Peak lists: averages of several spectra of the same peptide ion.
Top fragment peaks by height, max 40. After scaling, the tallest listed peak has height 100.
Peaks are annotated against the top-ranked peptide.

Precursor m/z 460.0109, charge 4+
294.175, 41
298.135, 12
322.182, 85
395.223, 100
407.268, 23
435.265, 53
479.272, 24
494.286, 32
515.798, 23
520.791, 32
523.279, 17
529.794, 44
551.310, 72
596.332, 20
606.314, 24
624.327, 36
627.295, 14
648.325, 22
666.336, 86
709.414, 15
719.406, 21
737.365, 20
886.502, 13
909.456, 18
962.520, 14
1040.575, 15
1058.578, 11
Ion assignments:
294.18: y(2) +FK
395.22: y(3) +T
494.29: y(4) +V
551.31: y(5) +G
666.34: y(6) +D
322.18: b(3) +IAH
435.27: b(4) +I
886.50: b(8)
479.27: b(9)++ +A
1058.58: b(10) +T
529.79: b(10)++
648.33: y(6)-H2O
1040.58: b(10)-H2O
520.79: b(10)-H2O++
407.27: a(4)
298.14: int(PEA)
523.28: int(PKPEA)
624.33: int(PKPEAT)
627.30: int(PEATLD)
Plausible peptides:
- IAHIPKPEATLDGVTFK, secure
Elemental formula: C85H137N21O24; Cleavages seen: 10 of 16; Order not shown by the fragments: I1-H3, P5-E8, F16-K17

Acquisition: This sample is of Zea mays origin. Fragmentation = CID.